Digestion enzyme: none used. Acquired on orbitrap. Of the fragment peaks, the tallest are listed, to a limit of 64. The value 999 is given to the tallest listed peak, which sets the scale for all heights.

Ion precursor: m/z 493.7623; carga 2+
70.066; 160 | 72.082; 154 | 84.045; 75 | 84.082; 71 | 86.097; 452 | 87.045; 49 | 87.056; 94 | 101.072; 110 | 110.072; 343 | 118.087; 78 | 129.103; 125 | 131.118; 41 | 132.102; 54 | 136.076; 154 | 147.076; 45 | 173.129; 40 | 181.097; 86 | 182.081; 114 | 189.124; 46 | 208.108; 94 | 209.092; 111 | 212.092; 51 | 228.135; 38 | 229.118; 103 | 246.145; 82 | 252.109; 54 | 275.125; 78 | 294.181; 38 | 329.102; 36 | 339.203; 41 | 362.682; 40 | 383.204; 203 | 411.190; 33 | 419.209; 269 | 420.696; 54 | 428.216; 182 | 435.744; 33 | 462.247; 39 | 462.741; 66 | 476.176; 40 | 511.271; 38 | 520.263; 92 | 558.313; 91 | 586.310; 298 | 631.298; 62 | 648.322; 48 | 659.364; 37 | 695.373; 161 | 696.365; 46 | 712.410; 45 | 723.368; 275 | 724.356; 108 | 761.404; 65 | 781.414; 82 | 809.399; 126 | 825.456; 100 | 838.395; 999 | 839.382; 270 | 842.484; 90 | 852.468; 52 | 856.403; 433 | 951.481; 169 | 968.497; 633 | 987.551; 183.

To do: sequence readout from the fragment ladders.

From precursor m/z 493.7623 and charge 2+, the neutral mass comes to 985.510 Da.

y ladder (C-terminus first), start = water + proton (19.018):
y1 132.102: +113.084 = L/I
y2 246.145: +114.043 = N
y3 383.204: +137.059 = H
y4 520.263: +137.059 = H
y5 648.322: +128.059 = Q
y6 761.404: +113.082 = L/I
Delta mass, final y ion to intact peptide (MH+): 225.11 = a gap that fits P + Q (order open)

These singly charged ions give only part of the sequence: <225.11>LQHHNL. Mass does not tell L from I, so L stands for either.

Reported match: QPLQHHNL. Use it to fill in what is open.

- QP: calculated 225.111, observed 225.11
The whole peptide comes to 985.509 Da, against 985.510 measured.

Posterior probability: 99%
Peak identities: 70.066 = imm. P | 84.045 = imm. Q-NH3 | 86.097 = imm. L/I | 87.056 = imm. N | 101.072 = a1+ | 110.072 = imm. H | 132.102 = y1+ | 208.108 = b2-H2O+ | 209.092 = b2-NH3+ | 228.135 = y2-H2O+ | 229.118 = y2-NH3+ | 246.145 = y2+ | 252.109 = int. HN | 275.125 = int. HH | 339.203 = b3+ | 362.682 = b6-NH3++ | 383.204 = y3+ | 419.209 = b7-H2O++ | 428.216 = b7++ | 520.263 = y4+ | 586.310 = b5-H2O+ | 631.298 = y5-NH3+ | 648.322 = y5+ | 723.368 = b6-H2O+ | 724.356 = b6-NH3+ | 761.404 = y6+ | 838.395 = b7-NH3+